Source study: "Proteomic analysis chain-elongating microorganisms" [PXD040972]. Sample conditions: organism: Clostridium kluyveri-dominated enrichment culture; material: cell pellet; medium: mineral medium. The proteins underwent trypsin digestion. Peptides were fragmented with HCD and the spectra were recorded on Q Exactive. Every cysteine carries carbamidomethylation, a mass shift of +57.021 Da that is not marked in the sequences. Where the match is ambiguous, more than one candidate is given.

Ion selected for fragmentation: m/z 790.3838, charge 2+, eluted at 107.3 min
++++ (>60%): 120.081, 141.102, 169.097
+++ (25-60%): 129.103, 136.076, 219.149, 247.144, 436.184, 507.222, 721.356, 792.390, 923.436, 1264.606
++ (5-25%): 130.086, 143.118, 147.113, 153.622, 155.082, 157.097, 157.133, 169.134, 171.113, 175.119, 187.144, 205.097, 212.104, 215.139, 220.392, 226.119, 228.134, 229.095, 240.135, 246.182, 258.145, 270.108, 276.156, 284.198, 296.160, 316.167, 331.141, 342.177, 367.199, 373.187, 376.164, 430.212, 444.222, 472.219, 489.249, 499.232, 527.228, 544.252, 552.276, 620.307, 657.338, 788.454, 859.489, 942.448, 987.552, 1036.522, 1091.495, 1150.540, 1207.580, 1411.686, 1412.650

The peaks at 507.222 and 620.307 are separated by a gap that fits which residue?
Gap 113.085: leucine or isoleucine (L/I), residue mass 113.084.

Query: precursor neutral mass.
Computed: 1578.753 Da. Method: (m/z − 1.00728) × 2.

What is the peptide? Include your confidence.
- PAFGGNLMATIACEK [0.99]

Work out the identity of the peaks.
120.081 (imm(F)); 129.103 (y1-H2O); 130.086 (y1-NH3); 141.102 (a2); 147.113 (y1); 169.097 (b2); 187.144 (int(TI-CO)); 205.097 (int(FG)); 215.139 (int(TI)); 228.134 (int(NL)); 229.095 (int(GGN)); 258.145 (y2-H2O); 276.156 (y2); 316.167 (b3); 342.177 (int(GGNL)); 373.187 (b4); 376.164 (int(FGGN)); 430.212 (b5); 436.184 (y3); 507.222 (y4); 527.228 (b6-NH3); 544.252 (b6); 620.307 (y5); 657.338 (b7); 721.356 (y6); 792.390 (y7); 923.436 (y8); 942.448 (b10-H2O); 1036.522 (y9); 1207.580 (y11); 1264.606 (y12); 1411.686 (y13)

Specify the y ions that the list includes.
y1, y2, y3, y4, y5, y6, y7, y8, y9, y11, y12 and y13.

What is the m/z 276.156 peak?
What appears at m/z 276.156 is y2, namely the last 2 residues (EK), charge 1+.